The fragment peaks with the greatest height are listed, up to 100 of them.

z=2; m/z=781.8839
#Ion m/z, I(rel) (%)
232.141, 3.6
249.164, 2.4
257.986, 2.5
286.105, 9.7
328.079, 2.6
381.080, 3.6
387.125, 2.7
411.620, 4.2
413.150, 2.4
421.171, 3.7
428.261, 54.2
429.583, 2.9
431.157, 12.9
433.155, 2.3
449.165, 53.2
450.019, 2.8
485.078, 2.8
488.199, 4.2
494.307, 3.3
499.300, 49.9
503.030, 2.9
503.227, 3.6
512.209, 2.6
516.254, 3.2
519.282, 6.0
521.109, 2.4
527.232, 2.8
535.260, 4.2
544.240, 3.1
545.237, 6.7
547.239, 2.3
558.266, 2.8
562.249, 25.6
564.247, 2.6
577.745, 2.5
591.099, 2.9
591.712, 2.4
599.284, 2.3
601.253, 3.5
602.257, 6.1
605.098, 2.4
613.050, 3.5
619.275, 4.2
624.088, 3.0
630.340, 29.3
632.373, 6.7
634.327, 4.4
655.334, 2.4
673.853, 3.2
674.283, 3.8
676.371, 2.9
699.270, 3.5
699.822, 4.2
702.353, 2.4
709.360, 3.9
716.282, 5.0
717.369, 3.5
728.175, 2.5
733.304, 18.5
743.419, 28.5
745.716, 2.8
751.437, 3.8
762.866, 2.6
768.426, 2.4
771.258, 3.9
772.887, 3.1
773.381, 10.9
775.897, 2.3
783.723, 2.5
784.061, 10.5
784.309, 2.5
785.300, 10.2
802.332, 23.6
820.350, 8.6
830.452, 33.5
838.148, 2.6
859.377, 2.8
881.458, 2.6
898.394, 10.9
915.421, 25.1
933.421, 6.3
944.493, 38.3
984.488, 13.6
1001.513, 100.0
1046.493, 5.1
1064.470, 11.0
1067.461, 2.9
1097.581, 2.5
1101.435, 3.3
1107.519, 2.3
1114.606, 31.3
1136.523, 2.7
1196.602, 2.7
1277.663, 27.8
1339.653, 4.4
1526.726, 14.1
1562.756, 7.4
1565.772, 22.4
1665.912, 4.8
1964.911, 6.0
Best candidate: (+42.01)-ENYLGNSLMAPVGR
Reliability: 0.85
PTMs: acetylation on the N-terminus
Precursor error: -1.7 ppm
Bond coverage: 10 of 13
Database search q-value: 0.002
Observed mass: 1561.753 Da
Order not fixed by the main ion series: E1-N2, P11-V12, G13-R14
Identified fragments:
  232.141 y(2)
  286.105 b(2)
  421.171 a(3)
  428.261 y(4)
  431.157 b(3)-H2O
  449.165 b(3)
  499.300 y(5)
  544.240 b(4)-H2O
  562.249 b(4)
  601.253 b(5)-H2O
  602.257 b(5)-NH3
  619.275 b(5)
  630.340 y(6)
  716.282 b(6)-NH3
  733.304 b(6)
  743.419 y(7)
  772.887 p-H2O++
  773.381 p-NH3++
  802.332 b(7)-H2O
  820.350 b(7)
  830.452 y(8)
  915.421 b(8)-H2O
  933.421 b(8)
  944.493 y(9)
  984.488 y(10)-NH3
  1001.513 y(10)
  1064.470 b(9)
  1097.581 y(11)-NH3
  1114.606 y(11)
  1277.663 y(12)
  1562.756 p

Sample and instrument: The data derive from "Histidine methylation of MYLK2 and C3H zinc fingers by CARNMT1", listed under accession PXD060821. Organisms in this study: Caenorhabditis elegans and Homo sapiens. Acetone-precipitated or gel-excised proteins, reduced/alkylated, trypsin or Lys-C digested, ZipTip C18 cleanup; nanoElute C18 Aurora column, 30 min gradient, timsTOF Pro DDA top 10. Conditions of this sample: strain: Flp-In T-REx 293 (HEK293-derived). Proteins were proteolysed with trypsin. The mass spectrometer was timsTOF Pro.